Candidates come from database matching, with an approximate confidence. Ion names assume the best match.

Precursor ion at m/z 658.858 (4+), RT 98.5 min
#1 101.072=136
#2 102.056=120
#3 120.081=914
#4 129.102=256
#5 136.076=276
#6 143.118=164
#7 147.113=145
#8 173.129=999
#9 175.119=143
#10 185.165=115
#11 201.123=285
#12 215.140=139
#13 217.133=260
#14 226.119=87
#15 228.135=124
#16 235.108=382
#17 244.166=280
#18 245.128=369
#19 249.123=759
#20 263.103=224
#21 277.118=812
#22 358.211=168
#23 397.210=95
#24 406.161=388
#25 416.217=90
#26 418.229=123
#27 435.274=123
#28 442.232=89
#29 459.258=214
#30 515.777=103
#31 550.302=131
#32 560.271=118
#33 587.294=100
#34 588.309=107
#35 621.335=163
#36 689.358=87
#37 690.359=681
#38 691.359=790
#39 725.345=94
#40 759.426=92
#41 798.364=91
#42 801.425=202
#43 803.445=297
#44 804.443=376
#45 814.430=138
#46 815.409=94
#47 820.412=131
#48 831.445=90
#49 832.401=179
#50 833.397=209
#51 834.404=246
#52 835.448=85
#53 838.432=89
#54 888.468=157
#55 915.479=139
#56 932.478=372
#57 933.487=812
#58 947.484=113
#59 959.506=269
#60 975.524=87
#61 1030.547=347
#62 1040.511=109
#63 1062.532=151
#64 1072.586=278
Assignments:
- y1 +K, 147.11
- y6, 820.41
- y7 +I, 933.49
- y8 +P, 1030.55
- y8 2+, 515.78
- y13 2+, 801.43
- b2 +TV, 201.12
- b17 2+, 975.52
- y1-H2O, 129.10
- a2, 173.13
- imm(Q), 101.07
- imm(F), 120.08
- imm(Y), 136.08
Call: TVQVQHPQLPPITYPIHNQFFK
Reliability: 90%
Modifications: none | Elemental formula: C125H186N32O31 | Theoretical neutral mass: 2631.3962 Da | Bond coverage: 7 of 21 | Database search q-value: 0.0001 | Order not fixed by the main ion series: T1-V2, Q3-L9, P10-Y14, N18-F21

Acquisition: The peptides come from proteins digested with trypsin. Fragmentation was done with HCD.